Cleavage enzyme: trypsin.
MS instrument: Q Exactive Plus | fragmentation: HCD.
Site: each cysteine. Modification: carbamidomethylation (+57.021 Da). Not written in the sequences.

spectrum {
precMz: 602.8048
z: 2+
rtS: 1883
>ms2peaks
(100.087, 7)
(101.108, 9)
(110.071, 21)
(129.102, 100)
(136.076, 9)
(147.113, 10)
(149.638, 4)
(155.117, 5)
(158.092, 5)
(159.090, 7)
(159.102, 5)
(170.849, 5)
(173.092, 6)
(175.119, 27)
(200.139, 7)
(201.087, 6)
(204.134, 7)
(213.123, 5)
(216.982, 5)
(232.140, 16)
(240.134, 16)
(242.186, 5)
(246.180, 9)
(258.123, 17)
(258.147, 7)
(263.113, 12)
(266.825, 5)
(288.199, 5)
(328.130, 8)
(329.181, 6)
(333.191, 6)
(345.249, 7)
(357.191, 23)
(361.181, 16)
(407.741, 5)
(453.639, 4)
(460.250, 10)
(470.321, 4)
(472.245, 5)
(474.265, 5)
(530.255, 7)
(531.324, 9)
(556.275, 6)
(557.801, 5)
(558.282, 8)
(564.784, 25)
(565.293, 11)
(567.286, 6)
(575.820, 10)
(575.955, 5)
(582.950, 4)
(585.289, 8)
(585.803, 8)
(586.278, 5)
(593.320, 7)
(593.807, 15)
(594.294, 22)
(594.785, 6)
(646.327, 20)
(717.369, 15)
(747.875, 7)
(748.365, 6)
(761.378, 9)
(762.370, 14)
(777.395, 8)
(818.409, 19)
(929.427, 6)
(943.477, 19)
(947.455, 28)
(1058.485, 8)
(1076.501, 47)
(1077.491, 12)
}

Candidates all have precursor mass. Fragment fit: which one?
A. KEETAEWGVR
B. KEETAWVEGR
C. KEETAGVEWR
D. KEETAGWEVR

B, sequence KEETAWVEGR. Per candidate, the matched b and y ions number 7 for A, 10 for B, 7 for C and 7 for D.

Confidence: 90%
Peak annotations: 101.108 [a1] | 158.092 [y1-17] | 159.090 [imm. W] | 175.119 [y1] | 232.140 [y2] | 240.134 [b2-18] | 258.147 [b2] | 357.191 [internal AWV] | 361.181 [y3] | 460.250 [y4] | 594.294 [p-17^2] | 646.327 [y5] | 717.369 [y6] | 818.409 [y7] | 947.455 [y8] | 1058.485 [y9-18] | 1076.501 [y9]